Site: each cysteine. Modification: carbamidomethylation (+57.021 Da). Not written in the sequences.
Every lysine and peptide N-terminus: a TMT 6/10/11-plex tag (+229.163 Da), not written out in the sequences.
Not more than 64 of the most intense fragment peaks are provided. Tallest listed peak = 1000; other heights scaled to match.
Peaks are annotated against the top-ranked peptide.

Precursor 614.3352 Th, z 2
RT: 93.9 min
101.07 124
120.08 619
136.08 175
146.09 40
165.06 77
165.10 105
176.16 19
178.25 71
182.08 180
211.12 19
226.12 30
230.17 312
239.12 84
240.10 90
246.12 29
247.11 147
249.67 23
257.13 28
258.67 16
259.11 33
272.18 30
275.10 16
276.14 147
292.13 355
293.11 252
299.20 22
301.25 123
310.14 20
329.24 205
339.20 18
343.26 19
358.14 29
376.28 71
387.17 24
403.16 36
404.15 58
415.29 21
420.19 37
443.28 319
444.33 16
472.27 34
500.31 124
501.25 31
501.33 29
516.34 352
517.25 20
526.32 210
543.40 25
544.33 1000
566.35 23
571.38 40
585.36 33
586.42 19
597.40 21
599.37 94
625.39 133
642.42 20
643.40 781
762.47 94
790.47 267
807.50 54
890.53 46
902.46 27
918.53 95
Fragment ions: y1 +Y 182.08; y2 +Q 310.14; b1 +V 329.24; b2 +N 443.28; b3 +T 544.33; b4 +V 643.40; b5 +F 790.47; b6 +Q 918.53; y2-H2O 292.13; y2-NH3 293.11; y3-H2O 420.19; b3-H2O 526.32; b4-H2O 625.39; a1 301.25; a2 415.29; a3 516.34; a5 762.47; a6 890.53; int(QQ) 257.13; int(FQ) 276.14; Q immonium 101.07; F immonium 120.08; Y immonium 136.08; tag ion 230.17
Assignment: VNTVFQQY
Probability: 99%
Formula: C54[13C]4H87N12[15N]O16
Monoisotopic mass: 1226.6498 Da
Matched intensity: 77%
Cleavages seen: 7 of 7
Taxon: Desulfitobacterium hafniense
Observed mass: 1226.656 Da
Cleavage: one end was not made by the enzyme
Order not shown by the fragments: none

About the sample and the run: The biological material was derived from Desulfitobacterium hafniense DCB-2. Recorded for this sample: strain: DCB-2; material: cells; extract: OFF-Gel peptide fraction; fraction: 06. Peptides were generated by digestion with trypsin. The instrument was Orbitrap Fusion Lumos, and the fragmentation method was HCD.